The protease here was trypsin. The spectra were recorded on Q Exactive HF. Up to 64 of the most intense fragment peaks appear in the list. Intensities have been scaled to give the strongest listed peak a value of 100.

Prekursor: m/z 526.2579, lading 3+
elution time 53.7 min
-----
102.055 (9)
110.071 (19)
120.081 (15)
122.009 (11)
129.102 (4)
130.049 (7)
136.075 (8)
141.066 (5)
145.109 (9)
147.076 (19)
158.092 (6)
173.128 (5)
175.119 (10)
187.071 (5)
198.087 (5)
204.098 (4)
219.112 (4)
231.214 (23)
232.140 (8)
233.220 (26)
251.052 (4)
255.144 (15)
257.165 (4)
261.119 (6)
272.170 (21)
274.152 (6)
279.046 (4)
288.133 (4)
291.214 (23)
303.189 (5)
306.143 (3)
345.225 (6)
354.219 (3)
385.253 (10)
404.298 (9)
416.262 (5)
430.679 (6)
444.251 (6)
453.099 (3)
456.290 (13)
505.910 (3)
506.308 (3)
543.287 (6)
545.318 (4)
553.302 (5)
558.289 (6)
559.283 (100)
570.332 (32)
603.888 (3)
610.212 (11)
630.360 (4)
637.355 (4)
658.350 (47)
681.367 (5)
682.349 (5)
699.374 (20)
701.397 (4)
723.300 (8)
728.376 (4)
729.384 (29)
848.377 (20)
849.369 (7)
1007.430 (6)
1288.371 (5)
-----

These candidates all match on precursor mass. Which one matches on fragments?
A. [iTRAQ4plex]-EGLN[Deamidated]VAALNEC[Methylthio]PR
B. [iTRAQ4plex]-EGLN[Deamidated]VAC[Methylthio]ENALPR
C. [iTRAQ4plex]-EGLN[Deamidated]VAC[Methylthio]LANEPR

B, i.e. [iTRAQ4plex]-EGLN[Deamidated]VAC[Methylthio]ENALPR.

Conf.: high
Matched peaks: immonium E at 102.055; tag ion at 145.109; y1-NH3 at 158.092; y1 at 175.119; C[Methylthio]E-CO internal at 251.052; y2-NH3 at 255.144; y2 at 272.170; b1 at 274.152; C[Methylthio]E internal at 279.046; y3 at 385.253; a3 at 416.262; b3 at 444.251; y4 at 456.290; y5-NH3 at 553.302; b4 at 559.283; y5 at 570.332; b5 at 658.350; y6-H2O at 681.367; y6-NH3 at 682.349; y6 at 699.374; b6 at 729.384; y7 at 848.377; b8 at 1007.430